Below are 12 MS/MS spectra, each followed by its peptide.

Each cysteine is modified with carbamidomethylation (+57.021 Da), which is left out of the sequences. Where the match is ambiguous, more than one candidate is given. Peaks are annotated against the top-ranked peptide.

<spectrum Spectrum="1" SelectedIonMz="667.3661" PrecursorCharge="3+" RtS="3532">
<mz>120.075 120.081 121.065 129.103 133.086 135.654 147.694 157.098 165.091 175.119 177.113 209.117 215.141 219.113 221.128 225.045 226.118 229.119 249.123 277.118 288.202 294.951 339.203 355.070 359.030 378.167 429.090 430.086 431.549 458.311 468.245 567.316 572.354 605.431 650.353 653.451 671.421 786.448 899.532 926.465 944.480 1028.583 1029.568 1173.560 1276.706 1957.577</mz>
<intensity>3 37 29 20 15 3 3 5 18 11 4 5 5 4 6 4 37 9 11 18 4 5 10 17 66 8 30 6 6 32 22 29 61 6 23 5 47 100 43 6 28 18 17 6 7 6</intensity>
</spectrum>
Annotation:
m/z 175.119: y1
m/z 288.202: y2
m/z 458.311: y4
m/z 572.354: y5
m/z 671.421: y6
m/z 786.448: y7
m/z 899.532: y8
m/z 1028.583: y9
m/z 1276.706: y11
m/z 157.098: b2
m/z 129.103: a2
m/z 221.128: int(TF-CO)
m/z 226.118: int(PQ)
m/z 229.119: int(EV)
m/z 249.123: int(TF)
m/z 277.118: int(FE)
m/z 339.203: int(PQI)
m/z 378.167: int(TFE)
m/z 468.245: int(PQIE)
m/z 567.316: int(PQIEV)
m/z 120.081: imm(F)
Putative peptide: GVPQIEVTFEIDVNGILR picked at isotope +1 (probable)
Chemical formula: C90H147N23O28; Bonds covered: 10 of 17; From protein: Endoplasmic reticulum chaperone BiP (HSPA5, P11021); Residues: 493-510; Stretches of unproven order: G1-V2, P3-V7, T8-F9, G15-I16

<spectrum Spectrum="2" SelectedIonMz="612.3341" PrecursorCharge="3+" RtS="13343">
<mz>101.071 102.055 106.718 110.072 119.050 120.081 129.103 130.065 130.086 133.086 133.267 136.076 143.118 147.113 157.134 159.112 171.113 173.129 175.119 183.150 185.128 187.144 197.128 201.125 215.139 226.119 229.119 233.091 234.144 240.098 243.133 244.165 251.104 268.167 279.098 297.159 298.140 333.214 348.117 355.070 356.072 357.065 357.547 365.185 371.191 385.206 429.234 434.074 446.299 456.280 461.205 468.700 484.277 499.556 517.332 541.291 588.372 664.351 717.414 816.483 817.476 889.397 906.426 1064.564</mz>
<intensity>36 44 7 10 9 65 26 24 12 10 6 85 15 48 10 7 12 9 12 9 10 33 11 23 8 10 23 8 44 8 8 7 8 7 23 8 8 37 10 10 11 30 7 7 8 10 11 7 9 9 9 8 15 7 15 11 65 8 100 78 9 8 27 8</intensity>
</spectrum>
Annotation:
m/z 147.113: y1
m/z 234.144: y2
m/z 333.214: y3
m/z 446.299: y4
m/z 517.332: y5
m/z 588.372: y6
m/z 717.414: y7
m/z 816.483: y8
m/z 279.098: b2
m/z 906.426: b8
m/z 129.103: y1-H2O
m/z 130.086: y1-NH3
m/z 215.139: y4-NH3^2
m/z 456.280: y9-H2O^2
m/z 348.117: b3-H2O
m/z 461.205: b4-H2O
m/z 889.397: b8-NH3
m/z 251.104: a2
m/z 143.118: int(GL-CO)
m/z 157.134: int(AL-CO)
m/z 171.113: int(GL)
m/z 173.129: int(SL-CO)
m/z 185.128: int(AL)
m/z 201.125: int(SL)
m/z 229.119: int(VE)
m/z 243.133: int(LE)
m/z 371.191: int(LEQ)
m/z 385.206: int(EAAL)
m/z 429.234: int(DSLL)
m/z 484.277: int(LLEQ)
m/z 101.071: imm(Q)
m/z 102.055: imm(E)
m/z 136.076: imm(Y)
Putative peptide: YDSLLEQGLVEAALVSK (secure)
Chemical formula: C82H135N19O28; Bonds covered: 10 of 16; From protein: Histone-lysine N-methyltransferase NSD2 (NSD2, O96028); Residues: 175-191; Stretches of unproven order: Y1-D2, S3-G8

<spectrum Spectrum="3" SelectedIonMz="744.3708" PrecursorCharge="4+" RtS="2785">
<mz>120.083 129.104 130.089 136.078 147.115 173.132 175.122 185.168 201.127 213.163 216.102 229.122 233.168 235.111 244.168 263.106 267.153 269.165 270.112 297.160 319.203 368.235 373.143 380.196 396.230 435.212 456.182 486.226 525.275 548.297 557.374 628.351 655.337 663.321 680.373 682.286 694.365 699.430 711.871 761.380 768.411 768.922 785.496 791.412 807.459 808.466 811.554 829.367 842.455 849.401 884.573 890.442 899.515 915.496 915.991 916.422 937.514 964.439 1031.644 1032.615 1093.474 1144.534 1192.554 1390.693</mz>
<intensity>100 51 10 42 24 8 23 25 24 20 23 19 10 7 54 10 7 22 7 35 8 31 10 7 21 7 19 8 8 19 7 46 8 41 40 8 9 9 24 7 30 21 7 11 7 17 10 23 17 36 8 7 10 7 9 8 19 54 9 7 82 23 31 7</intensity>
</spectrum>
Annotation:
m/z 147.115: y1
m/z 319.203: y3
m/z 680.373: y6
m/z 808.466: y7
m/z 937.514: y8
m/z 711.871: y13^2
m/z 768.411: y14^2
m/z 129.104: y1-H2O
m/z 130.089: y1-NH3
m/z 373.143: int(GDEA)
m/z 120.083: imm(F)
m/z 136.078: imm(Y)
Putative peptide: RVM(+15.99)KGVDDLDFFIGDEAIEKPTYATK (probable)
Chemical formula: C133H208N32O43S; Bonds covered: 7 of 25; From protein: Actin-related protein 3 (ACTR3, P61158); Residues: 50-75; Stretches of unproven order: R1-F12, G14-I18, P21-Y23, A24-T25

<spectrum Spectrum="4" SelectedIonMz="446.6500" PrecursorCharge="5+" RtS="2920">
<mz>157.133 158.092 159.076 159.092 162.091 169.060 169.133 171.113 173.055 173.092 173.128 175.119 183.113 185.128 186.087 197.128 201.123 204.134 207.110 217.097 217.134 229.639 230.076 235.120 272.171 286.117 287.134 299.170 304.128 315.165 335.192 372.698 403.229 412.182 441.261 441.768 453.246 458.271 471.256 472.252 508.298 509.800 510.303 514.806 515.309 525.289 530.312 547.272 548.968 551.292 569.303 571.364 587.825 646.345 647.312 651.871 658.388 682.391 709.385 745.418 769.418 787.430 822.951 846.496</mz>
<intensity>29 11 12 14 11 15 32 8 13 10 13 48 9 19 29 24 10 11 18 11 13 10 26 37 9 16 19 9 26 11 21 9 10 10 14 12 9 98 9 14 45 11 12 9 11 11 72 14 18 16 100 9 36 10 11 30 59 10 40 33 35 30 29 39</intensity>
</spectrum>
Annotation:
m/z 175.119: y1
m/z 508.298: y4
m/z 846.496: y7
m/z 530.312: y9^2
m/z 587.825: y10^2
m/z 651.871: y11^2
m/z 709.385: y12^2
m/z 787.430: y14^2
m/z 525.289: y14^3
m/z 822.951: y15^2
m/z 548.968: y15^3
m/z 185.128: b2
m/z 471.256: b5
m/z 158.092: y1-NH3
m/z 453.246: b5-H2O
m/z 157.133: a2
m/z 287.134: int(TGQ)
m/z 299.170: int(GQI)
Putative peptide: IATGQIAGVDKDGRPLQPHVR picked at isotope +1 (probable)
Chemical formula: C96H162N32O29; Bonds covered: 11 of 20; From protein: Echinoderm microtubule-associated protein-like 4 (EML4, Q9HC35); Residues: 324-344; Stretches of unproven order: I1-A2, T3-Q5, G8-V9, G13-R14, P15-Q17, P18-V20

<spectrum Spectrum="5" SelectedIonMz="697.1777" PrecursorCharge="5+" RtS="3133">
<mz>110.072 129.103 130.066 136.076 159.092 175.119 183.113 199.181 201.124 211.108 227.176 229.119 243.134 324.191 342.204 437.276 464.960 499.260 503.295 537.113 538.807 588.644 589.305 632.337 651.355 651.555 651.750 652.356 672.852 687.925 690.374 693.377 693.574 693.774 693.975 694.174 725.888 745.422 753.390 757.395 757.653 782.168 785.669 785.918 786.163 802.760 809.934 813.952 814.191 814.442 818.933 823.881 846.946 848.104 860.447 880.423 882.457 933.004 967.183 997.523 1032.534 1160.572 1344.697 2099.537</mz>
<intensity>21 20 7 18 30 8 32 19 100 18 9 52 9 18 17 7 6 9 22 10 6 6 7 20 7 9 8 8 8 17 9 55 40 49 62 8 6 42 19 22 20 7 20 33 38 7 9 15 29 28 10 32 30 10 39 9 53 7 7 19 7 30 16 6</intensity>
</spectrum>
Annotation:
m/z 175.119: y1
m/z 503.295: y4
m/z 632.337: y5
m/z 745.422: y6
m/z 860.447: y7
m/z 997.523: y8
m/z 499.260: y8^2
m/z 1160.572: y9
m/z 1344.697: y11
m/z 672.852: y11^2
m/z 846.946: y14^2
m/z 882.457: y15^2
m/z 588.644: y15^3
m/z 1032.534: y18^2
m/z 848.104: y22^3
m/z 651.355: y28^5
m/z 229.119: b2
m/z 342.204: b3
m/z 538.807: b9^2
m/z 809.934: b14^2
m/z 211.108: b2-H2O
m/z 324.191: b3-H2O
m/z 437.276: b4-H2O
m/z 201.124: a2
m/z 693.377: prec-H2O^5
m/z 693.574: prec-NH3^5
m/z 199.181: int(LL-CO)
m/z 227.176: int(LL)
m/z 243.134: int(LE)
m/z 110.072: imm(H)
m/z 136.076: imm(Y)
m/z 651.555: y28^5+i
m/z 651.750: y28^5+2i
m/z 693.774: prec-NH3^5+i
m/z 693.975: prec-NH3^5+2i
m/z 694.174: prec-NH3^5+3i
Putative peptide: EVLLEVQKHLDLSNVAGYKAIYHDLEQSIR picked at isotope +1 (probable)
Chemical formula: C156H250N42O48; Bonds covered: 16 of 29; From protein: Protein kinase C and casein kinase substrate in neurons protein 2 (PACSIN2, Q9UNF0); Residues: 246-275; Stretches of unproven order: E1-V2, L4-K8, L10-L12, S13-N14, G17-K19, A20-I21, Q27-I29

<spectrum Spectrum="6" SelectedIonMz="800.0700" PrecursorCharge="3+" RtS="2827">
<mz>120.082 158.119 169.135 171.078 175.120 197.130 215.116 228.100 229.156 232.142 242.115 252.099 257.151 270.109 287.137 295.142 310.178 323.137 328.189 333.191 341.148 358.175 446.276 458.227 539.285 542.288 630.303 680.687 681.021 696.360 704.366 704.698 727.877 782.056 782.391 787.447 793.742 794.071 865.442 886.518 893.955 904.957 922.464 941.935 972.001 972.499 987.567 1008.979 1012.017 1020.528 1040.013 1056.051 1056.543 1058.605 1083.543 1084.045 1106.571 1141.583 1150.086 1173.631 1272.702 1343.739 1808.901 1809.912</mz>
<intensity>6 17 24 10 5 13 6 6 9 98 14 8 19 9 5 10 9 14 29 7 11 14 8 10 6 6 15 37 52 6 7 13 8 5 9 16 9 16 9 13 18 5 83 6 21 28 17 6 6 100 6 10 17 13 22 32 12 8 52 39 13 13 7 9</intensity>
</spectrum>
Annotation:
m/z 175.120: y1
m/z 232.142: y2
m/z 630.303: y5
m/z 458.227: y7^2
m/z 727.877: y12^2
m/z 865.442: y15^2
m/z 893.955: y16^2
m/z 922.464: y17^2
m/z 972.001: y18^2
m/z 1020.528: y19^2
m/z 1056.051: y20^2
m/z 704.366: y20^3
m/z 1106.571: y21^2
m/z 1150.086: y22^2
m/z 215.116: y2-NH3
m/z 1012.017: y19-NH3^2
m/z 1141.583: y22-NH3^2
m/z 270.109: b3-H2O
m/z 341.148: b4-H2O
m/z 794.071: prec-H2O^3
m/z 169.135: int(PV-CO)
m/z 197.130: int(PV)
m/z 120.082: imm(F)
m/z 704.698: y20^3+i
m/z 972.499: y18^2+i
Putative peptide: (+42.01)-GSTAPVGGGAFPTIVEREPWDGR (secure)
Chemical formula: C106H160N30O34; Bonds covered: 13 of 22; From protein: Protein disulfide-isomerase A6 (PDIA6, Q15084); Residues: 393-415; Stretches of unproven order: G9-F11, P12-E16, R17-E18, P19-D21

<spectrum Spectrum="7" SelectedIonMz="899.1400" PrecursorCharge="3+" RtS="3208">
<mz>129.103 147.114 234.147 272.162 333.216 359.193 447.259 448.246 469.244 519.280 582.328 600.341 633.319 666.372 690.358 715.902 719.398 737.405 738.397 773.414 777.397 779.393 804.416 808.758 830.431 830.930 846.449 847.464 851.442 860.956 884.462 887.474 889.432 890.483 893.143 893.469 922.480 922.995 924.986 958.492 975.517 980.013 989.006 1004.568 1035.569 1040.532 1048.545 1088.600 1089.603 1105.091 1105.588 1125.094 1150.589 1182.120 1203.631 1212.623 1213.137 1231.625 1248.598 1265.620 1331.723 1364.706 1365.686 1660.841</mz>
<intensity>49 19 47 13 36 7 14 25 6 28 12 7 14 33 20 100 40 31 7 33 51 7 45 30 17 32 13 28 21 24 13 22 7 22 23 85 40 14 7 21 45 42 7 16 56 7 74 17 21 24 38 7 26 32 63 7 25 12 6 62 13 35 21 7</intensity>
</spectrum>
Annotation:
m/z 147.114: y1
m/z 234.147: y2
m/z 333.216: y3
m/z 448.246: y4
m/z 519.280: y5
m/z 719.398: y7
m/z 847.464: y8
m/z 975.517: y9
m/z 1088.600: y10
m/z 1203.631: y11
m/z 1331.723: y12
m/z 666.372: y12^2
m/z 715.902: y13^2
m/z 773.414: y14^2
m/z 1660.841: y15
m/z 830.930: y15^2
m/z 887.474: y16^2
m/z 922.995: y17^2
m/z 980.013: y18^2
m/z 1048.545: y19^2
m/z 1105.091: y20^2
m/z 1212.623: y22^2
m/z 808.758: y22^3
m/z 846.449: y23^3
m/z 272.162: b3
m/z 359.193: b4
m/z 600.341: b6
m/z 737.405: b7
m/z 851.442: b8
m/z 922.480: b9
m/z 1035.569: b10
m/z 1150.589: b11
m/z 1265.620: b12
m/z 633.319: b12^2
m/z 1364.706: b13
m/z 804.416: b15^2
m/z 860.956: b16^2
m/z 924.986: b17^2
m/z 989.006: b18^2
m/z 1182.120: b22^2
m/z 1231.625: b23^2
m/z 129.103: y1-H2O
m/z 830.431: y8-NH3
m/z 958.492: y9-NH3
m/z 469.244: b5-H2O
m/z 582.328: b6-H2O
m/z 1248.598: b12-NH3
m/z 738.397: b14-NH3^2
m/z 893.143: prec-H2O^3
m/z 893.469: prec-NH3^3
m/z 1089.603: y10+i
m/z 1105.588: y20^2+i
Putative peptide: TGLSQLHNALN(+0.98)DVKDIQQSLADVSK (secure)
Chemical formula: C114H191N33O42; Bonds covered: 22 of 24; From protein: Exocyst complex component 3 (EXOC3, O60645); Residues: 60-84; Stretches of unproven order: T1-G2, S19-L20

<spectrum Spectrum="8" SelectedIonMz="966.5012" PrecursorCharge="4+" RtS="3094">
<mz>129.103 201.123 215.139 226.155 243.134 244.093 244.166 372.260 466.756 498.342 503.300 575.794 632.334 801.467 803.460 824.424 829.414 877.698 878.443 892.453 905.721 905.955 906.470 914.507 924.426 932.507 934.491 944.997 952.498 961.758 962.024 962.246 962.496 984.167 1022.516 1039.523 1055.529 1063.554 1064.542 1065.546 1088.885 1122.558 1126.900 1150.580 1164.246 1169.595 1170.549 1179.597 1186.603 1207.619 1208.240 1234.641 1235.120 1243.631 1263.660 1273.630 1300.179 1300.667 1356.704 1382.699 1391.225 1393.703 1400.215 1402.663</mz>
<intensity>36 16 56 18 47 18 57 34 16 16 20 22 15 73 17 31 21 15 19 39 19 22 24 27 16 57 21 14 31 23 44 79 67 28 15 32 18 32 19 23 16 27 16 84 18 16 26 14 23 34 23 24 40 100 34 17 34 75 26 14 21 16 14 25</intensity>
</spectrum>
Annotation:
m/z 244.166: y2
m/z 372.260: y3
m/z 503.300: y4
m/z 801.467: y7
m/z 932.507: y8
m/z 466.756: y8^2
m/z 1063.554: y9
m/z 1150.580: y10
m/z 575.794: y10^2
m/z 1263.660: y11
m/z 632.334: y11^2
m/z 984.167: y27^3
m/z 1055.529: y29^3
m/z 1126.900: y31^3
m/z 1169.595: y32^3
m/z 905.721: y33^4
m/z 243.134: b2
m/z 952.498: b17^2
m/z 1243.631: b23^2
m/z 829.414: b23^3
m/z 1356.704: b25^2
m/z 1400.215: b26^2
m/z 1164.246: b32^3
m/z 129.103: y1-H2O
m/z 226.155: y2-H2O
m/z 1235.120: b23-NH3^2
m/z 1391.225: b26-H2O^2
m/z 215.139: a2
m/z 201.123: int(VT)
m/z 244.093: int(QD)
Putative peptide: EIIQDVTLHDLDVANARPQGGQDILSMMGQLMKPK picked at isotope +1 (probable)
Chemical formula: C165H277N47O53S3; Bonds covered: 15 of 34; From protein: RuvB-like 1 (RUVBL1, Q9Y265); Residues: 233-267; Stretches of unproven order: E1-I2, D5-V6, T7-L8, H9-R17, P18-D23, G29-L31, P34-K35

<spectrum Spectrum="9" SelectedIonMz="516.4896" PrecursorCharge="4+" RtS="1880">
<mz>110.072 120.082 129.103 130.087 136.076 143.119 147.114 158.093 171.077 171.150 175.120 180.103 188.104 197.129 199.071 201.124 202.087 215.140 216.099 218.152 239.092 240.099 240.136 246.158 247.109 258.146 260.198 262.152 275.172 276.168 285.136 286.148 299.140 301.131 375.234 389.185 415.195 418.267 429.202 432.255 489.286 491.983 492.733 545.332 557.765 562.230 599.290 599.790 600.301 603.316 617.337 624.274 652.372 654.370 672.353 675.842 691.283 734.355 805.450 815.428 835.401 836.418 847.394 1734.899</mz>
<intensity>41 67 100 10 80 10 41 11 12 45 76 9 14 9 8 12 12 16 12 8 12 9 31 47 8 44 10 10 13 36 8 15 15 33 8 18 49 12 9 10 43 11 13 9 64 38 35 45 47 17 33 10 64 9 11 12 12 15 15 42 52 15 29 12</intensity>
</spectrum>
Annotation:
m/z 175.120: y1
m/z 276.168: y2
m/z 375.234: y3
m/z 432.255: y4
m/z 489.286: y5
m/z 617.337: y6
m/z 847.394: y8
m/z 492.733: y9^2
m/z 286.148: b2
m/z 415.195: b3
m/z 562.230: b4
m/z 691.283: b5
m/z 158.093: y1-NH3
m/z 600.301: y6-NH3
m/z 240.136: int(GVT-H2O)
m/z 258.146: int(GVT)
m/z 110.072: imm(H)
m/z 120.082: imm(F)
Putative peptide: REEM(+15.99)EQLFHDDQGGVTR (secure)
Chemical formula: C84H131N27O32S; Bonds covered: 12 of 16; From protein: Thyroid receptor-interacting protein 11 (TRIP11, Q15643); Residues: 1814-1830; Stretches of unproven order: R1-E2, Q6-F8

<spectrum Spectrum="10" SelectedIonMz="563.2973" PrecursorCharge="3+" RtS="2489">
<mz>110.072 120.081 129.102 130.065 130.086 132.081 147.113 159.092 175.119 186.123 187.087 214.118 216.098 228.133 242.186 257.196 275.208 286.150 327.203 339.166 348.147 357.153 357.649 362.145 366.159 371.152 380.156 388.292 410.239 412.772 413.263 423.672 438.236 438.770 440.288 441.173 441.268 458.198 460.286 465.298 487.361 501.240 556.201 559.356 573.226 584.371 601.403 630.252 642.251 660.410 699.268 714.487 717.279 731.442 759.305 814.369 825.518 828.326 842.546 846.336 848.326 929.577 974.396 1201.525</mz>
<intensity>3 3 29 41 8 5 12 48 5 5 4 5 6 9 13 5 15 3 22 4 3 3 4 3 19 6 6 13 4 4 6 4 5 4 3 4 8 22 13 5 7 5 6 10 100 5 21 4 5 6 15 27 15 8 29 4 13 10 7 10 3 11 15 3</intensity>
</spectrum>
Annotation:
m/z 147.113: y1
m/z 275.208: y2
m/z 388.292: y3
m/z 487.361: y4
m/z 601.403: y5
m/z 714.487: y6
m/z 842.546: y7
m/z 929.577: y8
m/z 286.150: b2
m/z 458.198: b4
m/z 573.226: b5
m/z 759.305: b6
m/z 380.156: b6^2
m/z 846.336: b7
m/z 423.672: b7^2
m/z 974.396: b8
m/z 1201.525: b10
m/z 129.102: y1-H2O
m/z 130.086: y1-NH3
m/z 257.196: y2-H2O
m/z 584.371: y5-NH3
m/z 825.518: y7-NH3
m/z 413.263: y7-NH3^2
m/z 441.173: b4-NH3
m/z 556.201: b5-NH3
m/z 371.152: b6-H2O^2
m/z 828.326: b7-H2O
m/z 186.123: int(NV-CO)
m/z 214.118: int(NV)
m/z 216.098: int(SQ)
m/z 228.133: int(LN)
m/z 242.186: int(LK)
m/z 327.203: int(LNV)
m/z 440.288: int(LNVL)
m/z 159.092: imm(W)
Putative peptide: REGDDWSQLNVLKK (secure)
Chemical formula: C73H118N22O24; Bonds covered: 11 of 13; From protein: Sodium channel modifier 1 (SCNM1, Q9BWG6); Residues: 5-18; Stretches of unproven order: R1-E2, G3-D4

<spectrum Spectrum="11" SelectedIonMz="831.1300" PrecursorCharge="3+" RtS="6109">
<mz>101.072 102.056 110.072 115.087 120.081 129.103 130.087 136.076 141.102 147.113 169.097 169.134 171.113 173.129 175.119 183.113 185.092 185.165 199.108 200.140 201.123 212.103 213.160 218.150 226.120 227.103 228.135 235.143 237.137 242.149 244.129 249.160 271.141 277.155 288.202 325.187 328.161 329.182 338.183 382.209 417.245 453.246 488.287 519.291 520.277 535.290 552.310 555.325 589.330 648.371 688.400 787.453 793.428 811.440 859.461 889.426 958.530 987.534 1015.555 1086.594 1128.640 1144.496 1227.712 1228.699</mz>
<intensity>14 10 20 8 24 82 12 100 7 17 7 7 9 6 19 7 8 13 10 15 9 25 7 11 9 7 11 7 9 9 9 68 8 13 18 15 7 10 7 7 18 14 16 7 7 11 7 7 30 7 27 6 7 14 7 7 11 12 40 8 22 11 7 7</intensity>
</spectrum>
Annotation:
m/z 147.113: y1
m/z 218.150: y2
m/z 417.245: y4
m/z 488.287: y5
m/z 589.330: y6
m/z 688.400: y7
m/z 958.530: y10
m/z 1015.555: y11
m/z 1128.640: y12
m/z 1227.712: y13
m/z 277.155: b2
m/z 520.277: b4
m/z 648.371: b5
m/z 811.440: b6
m/z 129.103: y1-H2O
m/z 130.087: y1-NH3
m/z 200.140: y2-H2O
m/z 201.123: y2-NH3
m/z 329.182: y3-NH3
m/z 793.428: b6-H2O
m/z 249.160: a2
m/z 171.113: int(IG)
m/z 185.165: int(VI-CO)
m/z 212.103: int(PN)
m/z 213.160: int(VI)
m/z 228.135: int(NL)
m/z 242.149: int(LQ)
m/z 244.129: int(KD)
m/z 271.141: int(GNV)
m/z 325.187: int(PNL)
m/z 328.161: int(GGNV)
m/z 453.246: int(PNLQ)
m/z 535.290: int(KDKY)
m/z 101.072: imm(Q)
m/z 136.076: imm(Y)
Putative peptide: YIKDKYPNLQVIGGNVVTAAQAK picked at isotope +1 (probable)
Chemical formula: C113H184N30O33; Bonds covered: 14 of 22; From protein: Inosine-5'-monophosphate dehydrogenase 2 (IMPDH2, P12268); Residues: 289-311; Stretches of unproven order: Y1-I2, K3-D4, P7-Q10, G14-V16, A20-Q21

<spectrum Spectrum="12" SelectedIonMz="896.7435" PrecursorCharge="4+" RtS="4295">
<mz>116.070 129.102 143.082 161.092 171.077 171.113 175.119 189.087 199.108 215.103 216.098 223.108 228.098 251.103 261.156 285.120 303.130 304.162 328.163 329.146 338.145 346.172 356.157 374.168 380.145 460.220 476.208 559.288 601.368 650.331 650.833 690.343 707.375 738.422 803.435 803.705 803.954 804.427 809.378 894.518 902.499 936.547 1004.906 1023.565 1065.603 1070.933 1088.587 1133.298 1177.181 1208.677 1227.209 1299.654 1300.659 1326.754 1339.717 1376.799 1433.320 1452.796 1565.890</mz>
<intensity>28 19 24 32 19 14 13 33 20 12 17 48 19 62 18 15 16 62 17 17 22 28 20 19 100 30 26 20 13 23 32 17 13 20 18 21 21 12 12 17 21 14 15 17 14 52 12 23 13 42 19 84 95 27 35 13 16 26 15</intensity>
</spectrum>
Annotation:
m/z 261.156: y2
m/z 601.368: y6
m/z 738.422: y7
m/z 894.518: y9
m/z 1023.565: y10
m/z 1208.677: y12
m/z 1339.717: y13
m/z 1452.796: y14
m/z 1565.890: y15
m/z 1326.754: y25^2
m/z 1433.320: y27^2
m/z 1004.906: y28^3
m/z 1070.933: y30^3
m/z 189.087: b2
m/z 303.130: b4
m/z 374.168: b5
m/z 129.102: y1-H2O
m/z 171.077: b2-H2O
m/z 228.098: b3-H2O
m/z 285.120: b4-H2O
m/z 356.157: b5-H2O
m/z 161.092: a2
m/z 346.172: a5
m/z 216.098: int(TGG)
m/z 460.220: int(PTFN)
m/z 559.288: int(PTFNV)
Putative peptide: STGGAPTFNVTVTKTDKTLVLLMGKEGVHGGLINK (probable)
Chemical formula: C158H267N43O49S; Bonds covered: 15 of 34; From protein: Profilin-1 (PFN1, P07737); Residues: 92-126; Stretches of unproven order: S1-T2, P6-T7, N9-V10, T11-V20, G24-K25, G27-V28, G30-I33, N34-K35

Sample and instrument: The sample material stems from Homo sapiens. The digestion used trypsin. Fragmented by HCD.